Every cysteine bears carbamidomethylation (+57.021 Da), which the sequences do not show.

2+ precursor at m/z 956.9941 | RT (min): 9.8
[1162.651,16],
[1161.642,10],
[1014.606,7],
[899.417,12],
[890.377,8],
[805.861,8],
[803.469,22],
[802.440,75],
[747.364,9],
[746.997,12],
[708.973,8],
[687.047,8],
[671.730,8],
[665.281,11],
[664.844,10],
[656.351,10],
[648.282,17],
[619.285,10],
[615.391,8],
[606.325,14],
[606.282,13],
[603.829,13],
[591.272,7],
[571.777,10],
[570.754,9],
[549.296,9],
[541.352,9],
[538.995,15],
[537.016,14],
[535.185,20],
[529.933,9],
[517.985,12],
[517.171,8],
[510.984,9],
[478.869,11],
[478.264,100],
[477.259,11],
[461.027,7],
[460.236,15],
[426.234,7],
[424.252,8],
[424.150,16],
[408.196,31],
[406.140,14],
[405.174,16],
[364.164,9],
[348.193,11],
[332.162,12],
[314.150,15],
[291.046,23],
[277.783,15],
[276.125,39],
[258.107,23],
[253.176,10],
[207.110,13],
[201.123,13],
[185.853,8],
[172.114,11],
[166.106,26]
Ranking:
  LSFQEFM[+15.9949]IVPVGAPSFK, 99%
Modifications: oxidation on M7; Formula: C91H137N19O24S; Theoretical neutral mass: 1911.9805 Da; Error: -3.6 ppm; Source protein: Enolase (ENO, Q8IJN7); Location: 171-187; Organism: Plasmodium falciparum
Assignments:
[1162.651,16] "?",
[1161.642,10] "y11",
[1014.606,7] "y10",
[899.417,12] "?",
[890.377,8] "?",
[805.861,8] "?",
[803.469,22] "?",
[802.440,75] "y8",
[747.364,9] "?",
[746.997,12] "?",
[708.973,8] "?",
[687.047,8] "?",
[671.730,8] "?",
[665.281,11] "?",
[664.844,10] "?",
[656.351,10] "?",
[648.282,17] "?",
[619.285,10] "?",
[615.391,8] "?",
[606.325,14] "y6",
[606.282,13] "?",
[603.829,13] "?",
[591.272,7] "?",
[571.777,10] "?",
[570.754,9] "?",
[549.296,9] "y5",
[541.352,9] "?",
[538.995,15] "?",
[537.016,14] "?",
[535.185,20] "?",
[529.933,9] "?",
[517.985,12] "?",
[517.171,8] "?",
[510.984,9] "?",
[478.869,11] "?",
[478.264,100] "y4",
[477.259,11] "?",
[461.027,7] "?",
[460.236,15] "?",
[426.234,7] "?",
[424.252,8] "?",
[424.150,16] "internal-EFM[+15.9949]",
[408.196,31] "internal-FM[+15.9949]I",
[406.140,14] "internal-EFM[+15.9949]-H2O",
[405.174,16] "internal-FQE",
[364.164,9] "?",
[348.193,11] "b3",
[332.162,12] "internal-PSF",
[314.150,15] "internal-PSF-H2O",
[291.046,23] "?",
[277.783,15] "?",
[276.125,39] "?",
[258.107,23] "?",
[253.176,10] "?",
[207.110,13] "?",
[201.123,13] "b2",
[185.853,8] "?",
[172.114,11] "?",
[166.106,26] "?"

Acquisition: Species sampled: Plasmodium falciparum 3D7. Native P. falciparum 3D7 protein extract applied to m7GTP agarose (control: GTP agarose) beads, eluted with m7GTP; eluted proteins digested and analysed by LC-MS/MS on a Bruker impact II QTOF. Digested with trypsin. Tandem mass spectra were obtained on impact II.